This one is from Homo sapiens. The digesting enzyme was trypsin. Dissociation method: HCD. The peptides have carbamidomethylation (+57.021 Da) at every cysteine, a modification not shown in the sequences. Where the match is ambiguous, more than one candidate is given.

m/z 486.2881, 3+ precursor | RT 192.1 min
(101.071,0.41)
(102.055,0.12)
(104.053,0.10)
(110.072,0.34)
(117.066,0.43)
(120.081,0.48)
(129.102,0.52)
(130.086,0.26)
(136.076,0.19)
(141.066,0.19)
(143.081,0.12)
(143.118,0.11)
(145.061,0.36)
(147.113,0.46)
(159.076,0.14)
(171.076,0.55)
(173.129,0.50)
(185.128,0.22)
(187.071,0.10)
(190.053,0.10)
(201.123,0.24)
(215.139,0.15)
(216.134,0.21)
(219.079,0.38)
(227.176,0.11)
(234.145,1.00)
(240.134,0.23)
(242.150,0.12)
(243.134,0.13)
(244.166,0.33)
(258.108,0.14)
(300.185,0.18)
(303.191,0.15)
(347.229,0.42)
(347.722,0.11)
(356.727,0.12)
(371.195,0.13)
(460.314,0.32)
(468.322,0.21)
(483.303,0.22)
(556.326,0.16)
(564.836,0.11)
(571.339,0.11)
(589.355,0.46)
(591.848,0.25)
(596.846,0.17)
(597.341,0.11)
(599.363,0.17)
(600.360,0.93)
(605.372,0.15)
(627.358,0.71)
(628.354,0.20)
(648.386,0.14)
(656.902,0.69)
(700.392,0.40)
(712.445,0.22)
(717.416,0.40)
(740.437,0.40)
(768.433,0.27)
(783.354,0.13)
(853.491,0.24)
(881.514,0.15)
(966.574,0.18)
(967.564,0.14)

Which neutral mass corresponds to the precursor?
Applying (m/z − 1.00728) × 3 yields 1455.842 Da.

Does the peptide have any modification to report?
Modifications to report: none.

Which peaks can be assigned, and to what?
147.113 y1
234.145 y2
347.229 y3
460.314 y4
589.355 y5
717.416 y6
564.836 y10²⁺
600.360 y11²⁺
656.902 y12²⁺
145.061 b2
556.326 b6
627.358 b7
740.437 b8
129.102 y1-H2O
130.086 y1-NH3
216.134 y2-H2O
700.392 y6-NH3
591.848 y11-NH3²⁺
648.386 y12-NH3²⁺
240.134 b3-H2O
117.066 a2
599.363 a7
712.445 a8
143.081 int AA
173.129 int SL-CO
185.128 int LA
201.123 int SL
215.139 int EL-CO
227.176 int LL
242.150 int LQ
243.134 int EL
258.108 int QE
371.195 int LQE
101.071 Imm-Q
102.055 Imm-E

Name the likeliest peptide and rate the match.
GSLARAALQELLSK (prob. 0.99)

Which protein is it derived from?
Small ribosomal subunit protein eS25 (RPS25, P62851), residues 81 to 94.

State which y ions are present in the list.
y1, y2, y3, y4, y5, y6, y10, y11 and y12.

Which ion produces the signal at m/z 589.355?
What appears at m/z 589.355 is y5, namely the last 5 residues (ELLSK), charge 1+.

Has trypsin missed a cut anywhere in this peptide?
Cleavage did not occur after R5; the total is 1.